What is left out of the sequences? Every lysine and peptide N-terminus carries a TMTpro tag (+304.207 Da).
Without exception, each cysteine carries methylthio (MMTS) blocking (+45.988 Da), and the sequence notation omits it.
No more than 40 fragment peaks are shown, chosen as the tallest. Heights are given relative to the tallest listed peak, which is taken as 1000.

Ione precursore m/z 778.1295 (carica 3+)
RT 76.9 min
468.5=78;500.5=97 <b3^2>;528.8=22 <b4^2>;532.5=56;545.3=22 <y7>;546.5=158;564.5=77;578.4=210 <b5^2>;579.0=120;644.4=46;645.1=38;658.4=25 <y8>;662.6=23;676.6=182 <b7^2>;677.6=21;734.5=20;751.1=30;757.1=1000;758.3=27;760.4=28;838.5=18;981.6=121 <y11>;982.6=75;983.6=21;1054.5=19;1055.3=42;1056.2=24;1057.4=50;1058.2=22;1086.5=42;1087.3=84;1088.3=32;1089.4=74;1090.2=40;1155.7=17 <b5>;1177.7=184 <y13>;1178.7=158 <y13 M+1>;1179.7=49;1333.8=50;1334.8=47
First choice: M[+15.9949]KDGVPVPLIIAAGGGGR (90%)
Modified residues: oxidation on M1
Theoretical neutral mass: 2331.3594 Da
Error: +3.1 ppm
Bonds covered: 6 of 17
From protein: ALK tyrosine kinase receptor (ALK, Q9UM73)
Species: Homo sapiens

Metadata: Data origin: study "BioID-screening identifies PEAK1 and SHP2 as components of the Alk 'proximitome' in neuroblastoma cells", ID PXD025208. The sample derives from Homo sapiens. Recorded for this sample: strain: neuroblastoma cell line expressing inducible ALK-BirA*; material: cells; extract: streptavidin pull-down of biotinylated proteins. Digestion was done with trypsin. MS2 spectra: CID, acquired on Orbitrap Fusion Lumos. Fragment m/z values are accurate only to about 0.5.